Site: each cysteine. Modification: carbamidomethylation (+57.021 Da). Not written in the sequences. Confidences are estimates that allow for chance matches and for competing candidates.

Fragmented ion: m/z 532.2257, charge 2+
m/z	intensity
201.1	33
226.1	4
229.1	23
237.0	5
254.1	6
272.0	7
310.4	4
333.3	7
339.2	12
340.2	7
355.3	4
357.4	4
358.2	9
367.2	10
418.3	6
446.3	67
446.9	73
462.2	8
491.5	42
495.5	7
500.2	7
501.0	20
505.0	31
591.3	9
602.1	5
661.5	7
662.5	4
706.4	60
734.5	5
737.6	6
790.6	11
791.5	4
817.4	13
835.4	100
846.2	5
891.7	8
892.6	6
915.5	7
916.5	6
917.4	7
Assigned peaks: 333.3 y3 +DAK | 462.2 y4 +E | 591.3 y5 +E | 706.4 y6 +D | 835.4 y7 +E | 418.3 y7^2 | 229.1 b2 +DL | 358.2 b3 +E | 917.4 b8 | 817.4 y7-H2O | 201.1 a2
ID: DLEDEEDAK 99%
Modifications: none
Chemical formula: C42H66N10O22
Precursor mass error: +1.4 ppm
Matched intensity: 42%
Cleavages seen: 6 of 8
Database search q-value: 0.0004
Stretches of unproven order: D1-L2, D7-A8

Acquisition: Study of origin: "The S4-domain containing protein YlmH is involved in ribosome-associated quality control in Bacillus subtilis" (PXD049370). The sample analysed here came from Bacillus subtilis subsp. subtilis str. 168. The study looks for new ribosome rescue factors in Bacillus subtilis and identifies YlmH as a ribosome-associated quality control factor. Proteomics of anti-FLAG pull-downs (YlmH-FLAG, other tagged proteins and an untagged control) confirmed that YlmH co-purifies with 50S ribosomal subunit proteins. The sample: strain: 168; material: cells; medium: LB; extract: anti-FLAG affinity pull-down, in-gel tryptic digest. Digestion enzyme: trypsin. Acquired on Q Exactive Plus. MS2 resolution: low (0.5 m/z tolerance).